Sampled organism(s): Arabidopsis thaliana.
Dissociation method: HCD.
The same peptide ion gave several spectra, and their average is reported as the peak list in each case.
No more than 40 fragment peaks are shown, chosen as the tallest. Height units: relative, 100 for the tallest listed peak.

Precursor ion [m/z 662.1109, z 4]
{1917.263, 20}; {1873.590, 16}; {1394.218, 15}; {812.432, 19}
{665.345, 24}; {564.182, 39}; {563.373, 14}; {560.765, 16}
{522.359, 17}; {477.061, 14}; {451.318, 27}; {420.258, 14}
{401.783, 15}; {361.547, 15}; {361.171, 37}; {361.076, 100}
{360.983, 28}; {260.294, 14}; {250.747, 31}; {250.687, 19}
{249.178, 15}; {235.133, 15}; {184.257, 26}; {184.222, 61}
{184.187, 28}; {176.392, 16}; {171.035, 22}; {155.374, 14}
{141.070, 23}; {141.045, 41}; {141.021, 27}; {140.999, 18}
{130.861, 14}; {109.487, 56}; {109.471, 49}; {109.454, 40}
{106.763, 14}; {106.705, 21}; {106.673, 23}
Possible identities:
- (+304.21)-C(+57.02)TVFPLVQNQQFEEVAK(+304.21) (fairly confident, 90%)
Theoretical neutral mass: 2644.4144 Da; Explained intensity: 9%; From protein: Glycine--tRNA ligase, mitochondrial 1 (At1g29880, O23627); Position in protein: 618-634; Species: Arabidopsis thaliana; Stretches of unproven order: C1-V3, P5-V15
Peaks accounted for:
{1917.263, 20} [?]; {1873.590, 16} [?]; {1394.218, 15} [?]; {812.432, 19} [b4]
{665.345, 24} [b3]; {564.182, 39} [?]; {563.373, 14} [?]; {560.765, 16} [?]
{522.359, 17} [y2]; {477.061, 14} [?]; {451.318, 27} [y1]; {420.258, 14} [?]
{401.783, 15} [?]; {361.547, 15} [?]; {361.171, 37} [?]; {361.076, 100} [?]
{360.983, 28} [?]; {260.294, 14} [?]; {250.747, 31} [?]; {250.687, 19} [?]
{249.178, 15} [?]; {235.133, 15} [?]; {184.257, 26} [?]; {184.222, 61} [?]
{184.187, 28} [?]; {176.392, 16} [?]; {171.035, 22} [?]; {155.374, 14} [?]
{141.070, 23} [?]; {141.045, 41} [?]; {141.021, 27} [?]; {140.999, 18} [?]
{130.861, 14} [?]; {109.487, 56} [?]; {109.471, 49} [?]; {109.454, 40} [?]
{106.763, 14} [?]; {106.705, 21} [?]; {106.673, 23} [?]